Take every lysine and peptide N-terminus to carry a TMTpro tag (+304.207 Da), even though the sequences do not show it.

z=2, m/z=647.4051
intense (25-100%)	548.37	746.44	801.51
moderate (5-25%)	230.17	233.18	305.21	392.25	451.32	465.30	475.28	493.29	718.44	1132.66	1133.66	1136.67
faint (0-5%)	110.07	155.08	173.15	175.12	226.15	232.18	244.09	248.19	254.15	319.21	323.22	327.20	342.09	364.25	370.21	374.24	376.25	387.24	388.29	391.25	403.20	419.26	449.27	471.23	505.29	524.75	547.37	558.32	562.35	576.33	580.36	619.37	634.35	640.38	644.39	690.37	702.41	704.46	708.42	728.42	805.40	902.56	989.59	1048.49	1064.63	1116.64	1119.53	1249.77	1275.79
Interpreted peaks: 451.32 y1 +K, 548.37 y2 +P, 704.46 y4 +GV, 801.51 y5 +P, 902.56 y6 +T, 392.25 b1 +S, 493.29 b2 +T, 746.44 b5 +PGV, 475.28 b2-H2O, 728.42 b5-H2O, 364.25 a1, 465.30 a2, 562.35 a3, 718.44 a5, 155.08 internal PG, 254.15 internal PGV, 305.21 tag ion
Top hit: STPGVPK (high)
Modified residues: only the fixed ones | Chemical formula: C46[13C]14H102N10[15N]4O16 | Precursor error: +0.6 ppm | Cleavages seen: 5 of 6 | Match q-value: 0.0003 | Residues whose order the peaks leave open: G4-V5

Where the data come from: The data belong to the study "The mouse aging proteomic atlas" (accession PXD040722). Sample from Mus musculus. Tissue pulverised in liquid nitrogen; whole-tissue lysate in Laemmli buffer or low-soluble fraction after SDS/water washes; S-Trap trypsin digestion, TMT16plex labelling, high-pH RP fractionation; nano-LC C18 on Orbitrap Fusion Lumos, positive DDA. Sample details: strain: C57BL/6J; genotype: wild type; mixed in run: ages 6, 15, 24 and 30 months. The proteins were cleaved with trypsin. The mass spectrometer was Orbitrap Fusion Lumos.